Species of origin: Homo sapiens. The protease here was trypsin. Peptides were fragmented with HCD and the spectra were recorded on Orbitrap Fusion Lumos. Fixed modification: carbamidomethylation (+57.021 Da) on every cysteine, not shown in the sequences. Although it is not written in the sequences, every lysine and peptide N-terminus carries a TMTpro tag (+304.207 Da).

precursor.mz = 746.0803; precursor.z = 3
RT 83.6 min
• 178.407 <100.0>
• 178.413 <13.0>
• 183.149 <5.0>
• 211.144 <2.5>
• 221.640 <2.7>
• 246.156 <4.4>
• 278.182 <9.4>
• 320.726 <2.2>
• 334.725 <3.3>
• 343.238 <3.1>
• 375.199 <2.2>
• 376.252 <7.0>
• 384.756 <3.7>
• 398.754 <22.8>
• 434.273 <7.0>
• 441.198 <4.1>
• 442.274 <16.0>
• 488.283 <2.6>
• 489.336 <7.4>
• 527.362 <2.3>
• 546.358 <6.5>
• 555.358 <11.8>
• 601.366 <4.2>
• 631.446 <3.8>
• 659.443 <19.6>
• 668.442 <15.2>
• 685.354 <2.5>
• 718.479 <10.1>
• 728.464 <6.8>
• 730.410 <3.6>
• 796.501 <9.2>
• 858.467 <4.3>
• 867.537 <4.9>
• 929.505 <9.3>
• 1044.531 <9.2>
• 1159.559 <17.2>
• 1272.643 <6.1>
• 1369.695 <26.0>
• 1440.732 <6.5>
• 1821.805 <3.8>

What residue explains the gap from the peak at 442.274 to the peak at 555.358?
The peaks are 113.084 apart, matching leucine or isoleucine (L/I) with residue mass 113.084.

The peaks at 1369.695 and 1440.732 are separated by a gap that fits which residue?
Gap of 71.037 observed, consistent with residue mass 71.037 for alanine (A).

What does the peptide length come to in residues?
17 amino acid residues.

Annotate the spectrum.
y2 at 246.156 | y3 at 375.199 | y4 at 488.283 | y5 at 601.366 | y6 at 730.410 | y7 at 858.467 | y8 at 929.505 | y9 at 1044.531 | y10 at 1159.559 | y11 at 1272.643 | y12 at 1369.695 | y12++ at 685.354 | y13 at 1440.732 | b1 at 442.274 | b1++ at 221.640 | b2 at 555.358 | b2++ at 278.182 | b3 at 668.442 | b3++ at 334.725 | b4 at 796.501 | b4++ at 398.754 | b5 at 867.537 | b5++ at 434.273 | a2 at 527.362 | internal-PL-CO at 183.149 | internal-PL at 211.144 | internal-PLDD at 441.198

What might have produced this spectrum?
1. HLLQAPLDDAQEILQ(deam)AR [high]

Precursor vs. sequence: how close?
Calculation gives m/z 746.0801, hence an error of +0.3 ppm.

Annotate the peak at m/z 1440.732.
The peak at m/z 1440.732 belongs to y13, i.e. the last 13 residues (APLDDAQEILQAR), charge 1+.

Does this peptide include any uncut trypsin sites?
It has none.

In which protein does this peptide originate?
Protein transport protein Sec23B (SEC23B, Q15437), residues 685 to 701.